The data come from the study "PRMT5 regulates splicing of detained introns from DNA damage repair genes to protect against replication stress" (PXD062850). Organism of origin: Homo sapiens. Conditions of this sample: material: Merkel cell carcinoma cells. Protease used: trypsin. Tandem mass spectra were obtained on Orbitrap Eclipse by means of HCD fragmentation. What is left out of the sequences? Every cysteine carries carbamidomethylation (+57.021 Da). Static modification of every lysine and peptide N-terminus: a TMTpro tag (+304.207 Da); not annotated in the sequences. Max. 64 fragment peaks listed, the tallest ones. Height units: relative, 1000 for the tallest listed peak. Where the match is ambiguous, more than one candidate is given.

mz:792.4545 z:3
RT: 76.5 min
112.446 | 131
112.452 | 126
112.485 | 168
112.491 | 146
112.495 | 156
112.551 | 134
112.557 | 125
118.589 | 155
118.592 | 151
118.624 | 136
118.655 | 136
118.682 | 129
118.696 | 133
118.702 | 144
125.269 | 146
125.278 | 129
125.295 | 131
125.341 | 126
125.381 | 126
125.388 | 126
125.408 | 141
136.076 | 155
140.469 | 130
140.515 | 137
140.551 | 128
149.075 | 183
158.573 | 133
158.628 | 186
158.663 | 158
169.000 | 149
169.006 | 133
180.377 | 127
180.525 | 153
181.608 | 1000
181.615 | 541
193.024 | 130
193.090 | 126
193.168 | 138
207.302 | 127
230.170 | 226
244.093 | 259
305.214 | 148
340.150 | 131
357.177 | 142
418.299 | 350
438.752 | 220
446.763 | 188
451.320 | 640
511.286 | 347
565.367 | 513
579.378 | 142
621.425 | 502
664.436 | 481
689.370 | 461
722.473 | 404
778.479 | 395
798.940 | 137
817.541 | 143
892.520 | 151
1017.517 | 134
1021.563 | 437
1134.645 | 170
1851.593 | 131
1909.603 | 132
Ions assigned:
136.08,immonium Y
305.21,whole tag
357.18,int(NEL)
418.30,b1
451.32,y1
565.37,b2
621.43,y3
664.44,b3
722.47,y4
778.48,b4
892.52,b5
1021.56,b6
1134.65,b7
Best hit: IFVNNELNELYTGLK
Match probability: 0.99
PTMs: only the fixed ones
Calculated monoisotopic mass: 2374.3393 Da
Cleavages seen: 10 of 14
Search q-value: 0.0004
Order taken from the database: N8-Y11, G13-L14